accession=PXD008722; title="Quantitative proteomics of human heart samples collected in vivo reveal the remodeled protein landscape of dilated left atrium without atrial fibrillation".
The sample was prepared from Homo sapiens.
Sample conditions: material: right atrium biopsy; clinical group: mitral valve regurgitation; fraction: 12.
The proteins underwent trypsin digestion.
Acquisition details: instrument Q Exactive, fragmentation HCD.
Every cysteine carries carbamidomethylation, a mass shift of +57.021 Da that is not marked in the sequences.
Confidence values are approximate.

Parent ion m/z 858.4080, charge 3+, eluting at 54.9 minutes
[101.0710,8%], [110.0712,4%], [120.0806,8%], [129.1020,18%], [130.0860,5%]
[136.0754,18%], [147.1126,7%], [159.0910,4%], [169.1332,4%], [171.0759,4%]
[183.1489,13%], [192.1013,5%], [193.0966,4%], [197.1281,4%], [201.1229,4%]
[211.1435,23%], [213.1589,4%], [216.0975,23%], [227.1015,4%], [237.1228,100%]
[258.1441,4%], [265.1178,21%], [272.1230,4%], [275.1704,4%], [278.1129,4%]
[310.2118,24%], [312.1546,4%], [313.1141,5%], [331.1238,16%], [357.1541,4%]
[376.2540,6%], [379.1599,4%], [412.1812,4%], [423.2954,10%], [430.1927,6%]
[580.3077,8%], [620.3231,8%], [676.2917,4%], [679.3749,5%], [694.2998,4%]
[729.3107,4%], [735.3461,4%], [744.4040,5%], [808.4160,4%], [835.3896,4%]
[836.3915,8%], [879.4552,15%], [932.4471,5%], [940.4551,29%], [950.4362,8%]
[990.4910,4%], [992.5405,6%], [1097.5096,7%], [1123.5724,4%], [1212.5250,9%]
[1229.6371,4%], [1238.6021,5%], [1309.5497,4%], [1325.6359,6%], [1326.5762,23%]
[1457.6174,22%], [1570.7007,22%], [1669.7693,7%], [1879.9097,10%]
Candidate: TYNTDVPLVLMNS(+27.99)FNTDEDTKK
Reliability: good
Lower-ranked matches: none
Theoretical neutral mass: 2572.2003 Da; Intensity explained: 80%; Bonds covered: 15 of 21; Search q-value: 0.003; Organism: Homo sapiens; Measured neutral mass: 2572.202 Da; Residues whose order the peaks leave open: T1-Y2, T4-V6, P7-L8, E18-D19, T20-K21
Peak assignments:
[101.0710,8%] (?), [110.0712,4%] (?), [120.0806,8%] (Imm-F), [129.1020,18%] (y1-H2O), [130.0860,5%] (y1-NH3)
[136.0754,18%] (Imm-Y), [147.1126,7%] (y1), [159.0910,4%] (?), [169.1332,4%] (VP-CO internal), [171.0759,4%] (?)
[183.1489,13%] (PL-CO internal), [192.1013,5%] (?), [193.0966,4%] (?), [197.1281,4%] (VP internal), [201.1229,4%] (?)
[211.1435,23%] (PL internal), [213.1589,4%] (LV internal), [216.0975,23%] (NT internal), [227.1015,4%] (?), [237.1228,100%] (a2)
[258.1441,4%] (?), [265.1178,21%] (b2), [272.1230,4%] (?), [275.1704,4%] (?), [278.1129,4%] (YN internal)
[310.2118,24%] (VPL internal), [312.1546,4%] (DVP internal), [313.1141,5%] (NTD-H2O internal), [331.1238,16%] (NTD internal), [357.1541,4%] (?)
[376.2540,6%] (y3), [379.1599,4%] (b3), [412.1812,4%] (?), [423.2954,10%] (PLVL internal), [430.1927,6%] (NTDV internal)
[580.3077,8%] (?), [620.3231,8%] (y5), [676.2917,4%] (b6-H2O), [679.3749,5%] (?), [694.2998,4%] (b6)
[729.3107,4%] (y12(2+)), [735.3461,4%] (y6), [744.4040,5%] (?), [808.4160,4%] (?), [835.3896,4%] (y14(2+))
[836.3915,8%] (y7), [879.4552,15%] (?), [932.4471,5%] (?), [940.4551,29%] (y16(2+)), [950.4362,8%] (y8)
[990.4910,4%] (?), [992.5405,6%] (?), [1097.5096,7%] (y9), [1123.5724,4%] (?), [1212.5250,9%] (y10)
[1229.6371,4%] (?), [1238.6021,5%] (?), [1309.5497,4%] (y11-NH3), [1325.6359,6%] (?), [1326.5762,23%] (y11)
[1457.6174,22%] (y12), [1570.7007,22%] (y13), [1669.7693,7%] (y14), [1879.9097,10%] (y16)